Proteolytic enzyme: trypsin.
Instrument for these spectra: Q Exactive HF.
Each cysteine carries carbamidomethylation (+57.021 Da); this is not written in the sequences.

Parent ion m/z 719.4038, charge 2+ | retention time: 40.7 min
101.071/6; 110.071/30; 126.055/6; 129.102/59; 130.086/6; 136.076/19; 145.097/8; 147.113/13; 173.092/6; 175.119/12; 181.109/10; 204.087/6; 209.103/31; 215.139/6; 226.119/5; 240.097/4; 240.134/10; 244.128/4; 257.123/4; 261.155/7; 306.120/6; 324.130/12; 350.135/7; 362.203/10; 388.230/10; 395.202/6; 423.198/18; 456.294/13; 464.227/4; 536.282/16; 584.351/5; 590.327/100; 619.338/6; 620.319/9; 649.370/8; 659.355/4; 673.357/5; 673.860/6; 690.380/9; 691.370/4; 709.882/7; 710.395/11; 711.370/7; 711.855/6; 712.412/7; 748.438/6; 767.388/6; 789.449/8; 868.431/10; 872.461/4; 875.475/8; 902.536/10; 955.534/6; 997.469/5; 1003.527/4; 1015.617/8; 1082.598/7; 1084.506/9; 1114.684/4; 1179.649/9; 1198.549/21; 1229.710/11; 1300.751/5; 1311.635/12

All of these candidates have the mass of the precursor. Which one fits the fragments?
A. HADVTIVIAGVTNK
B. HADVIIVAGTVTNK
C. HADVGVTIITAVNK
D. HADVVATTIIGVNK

Option B.

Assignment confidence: near certain
Marked peaks: imm(H) at 110.07, y1-H2O at 129.10, y1-NH3 at 130.09, y1 at 147.11, a2 at 181.11, b2 at 209.10, y2-NH3 at 244.13, y2 at 261.16, b3-H2O at 306.12, b3 at 324.13, y3 at 362.20, a4 at 395.20, b4 at 423.20, b5 at 536.28, y6 at 619.34, b6 at 649.37, y7-NH3 at 673.36, y7 at 690.38, p-H2O 2+ at 710.40, b7 at 748.44, y8 at 789.45, y9 at 902.54, y10 at 1015.62, y11 at 1114.68, y12 at 1229.71, y13 at 1300.75
Another precursor seems to contribute: KLNSETFGVASMR (2+), giving y1 at 175.12, y4 at 464.23, y6 at 620.32, y7 at 767.39, y8 at 868.43, y10 at 1084.51, y11 at 1198.55, y12 at 1311.64